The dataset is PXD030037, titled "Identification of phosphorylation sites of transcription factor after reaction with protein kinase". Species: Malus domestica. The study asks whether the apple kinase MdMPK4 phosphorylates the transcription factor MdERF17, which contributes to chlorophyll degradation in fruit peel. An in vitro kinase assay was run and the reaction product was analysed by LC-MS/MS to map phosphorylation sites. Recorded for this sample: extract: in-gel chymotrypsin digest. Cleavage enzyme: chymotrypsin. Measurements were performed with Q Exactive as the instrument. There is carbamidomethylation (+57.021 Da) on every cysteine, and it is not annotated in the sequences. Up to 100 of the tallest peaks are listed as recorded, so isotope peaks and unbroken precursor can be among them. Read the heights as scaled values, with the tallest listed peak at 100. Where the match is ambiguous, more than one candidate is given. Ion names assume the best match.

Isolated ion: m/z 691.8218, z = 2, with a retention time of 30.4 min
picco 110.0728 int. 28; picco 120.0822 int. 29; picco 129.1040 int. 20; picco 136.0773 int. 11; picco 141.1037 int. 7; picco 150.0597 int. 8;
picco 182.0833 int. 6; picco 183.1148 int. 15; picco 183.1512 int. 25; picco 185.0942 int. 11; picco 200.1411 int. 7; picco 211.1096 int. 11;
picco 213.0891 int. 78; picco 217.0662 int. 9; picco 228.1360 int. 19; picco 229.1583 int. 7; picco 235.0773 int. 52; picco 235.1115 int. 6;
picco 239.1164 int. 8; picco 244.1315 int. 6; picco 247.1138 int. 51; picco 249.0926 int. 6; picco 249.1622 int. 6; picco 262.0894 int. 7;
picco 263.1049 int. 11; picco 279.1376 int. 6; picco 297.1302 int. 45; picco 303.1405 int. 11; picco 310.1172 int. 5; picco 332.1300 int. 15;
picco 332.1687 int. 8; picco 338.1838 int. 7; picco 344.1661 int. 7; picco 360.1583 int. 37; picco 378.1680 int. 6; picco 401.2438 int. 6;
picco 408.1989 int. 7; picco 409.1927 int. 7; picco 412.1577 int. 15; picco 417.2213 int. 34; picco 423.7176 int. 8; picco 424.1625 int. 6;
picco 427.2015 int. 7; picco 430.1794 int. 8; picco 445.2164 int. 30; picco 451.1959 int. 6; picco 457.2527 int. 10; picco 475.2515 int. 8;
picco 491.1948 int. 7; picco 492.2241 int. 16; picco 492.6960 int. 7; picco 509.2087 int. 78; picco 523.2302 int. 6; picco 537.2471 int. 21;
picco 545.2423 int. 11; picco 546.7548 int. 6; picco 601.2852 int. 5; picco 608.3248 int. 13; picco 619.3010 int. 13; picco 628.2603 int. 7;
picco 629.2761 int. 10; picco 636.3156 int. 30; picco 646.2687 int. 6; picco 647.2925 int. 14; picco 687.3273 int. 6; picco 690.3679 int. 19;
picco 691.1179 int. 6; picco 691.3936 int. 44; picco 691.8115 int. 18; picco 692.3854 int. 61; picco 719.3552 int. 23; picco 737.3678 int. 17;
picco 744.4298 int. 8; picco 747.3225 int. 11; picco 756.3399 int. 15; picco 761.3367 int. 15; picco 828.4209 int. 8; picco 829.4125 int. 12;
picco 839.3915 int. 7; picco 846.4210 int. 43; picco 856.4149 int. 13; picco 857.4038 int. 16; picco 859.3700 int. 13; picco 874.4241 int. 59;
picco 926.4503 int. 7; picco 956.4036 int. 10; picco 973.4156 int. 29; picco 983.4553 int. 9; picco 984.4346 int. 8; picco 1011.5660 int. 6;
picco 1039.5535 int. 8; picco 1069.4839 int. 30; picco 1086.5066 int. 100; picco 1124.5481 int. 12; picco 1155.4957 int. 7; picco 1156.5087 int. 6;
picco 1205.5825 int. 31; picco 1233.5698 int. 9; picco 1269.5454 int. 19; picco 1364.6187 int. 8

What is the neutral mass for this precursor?
1381.629 Da, the result of (m/z minus 1.00728) times 2.

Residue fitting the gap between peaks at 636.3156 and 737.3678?
It works out to 101.0522, which fits threonine (T) (residue mass 101.0477).

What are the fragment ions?
150.0597 y1; 297.1302 y2; 412.1577 y3; 509.2087 y4; 646.2687 y5; 747.3225 y6; 983.4553 y8; 492.2241 y8^2; 1155.4957 y10; 1269.5454 y11; 228.1360 b2; 537.2471 b5; 636.3156 b6; 737.3678 b7; 874.4241 b8; 1086.5066 b10; 1233.5698 b11; 491.1948 y4-H2O; 628.2603 y5-H2O; 211.1096 b2-NH3; 719.3552 b7-H2O; 856.4149 b8-H2O; 857.4038 b8-NH3; 1069.4839 b10-NH3; 200.1411 a2; 608.3248 a6; 1205.5825 a11; 185.0942 int. PD-CO; 213.0891 int. PD; 235.1115 int. DF-CO; 239.1164 int. TH; 263.1049 int. DF; 310.1172 int. GDH; 338.1838 int. HVT; 360.1583 int. PDF; 424.1625 int. NGDH; 451.1959 int. THPD; 110.0728 immonium H; 120.0822 immonium F; 1156.5087 y10 13C

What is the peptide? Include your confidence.
#1 LNGDHVTHPDFM, probability 99%

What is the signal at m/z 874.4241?
The annotation at m/z 874.4241 is b8, which stands for the first 8 residues (LNGDHVTH), charge 1+.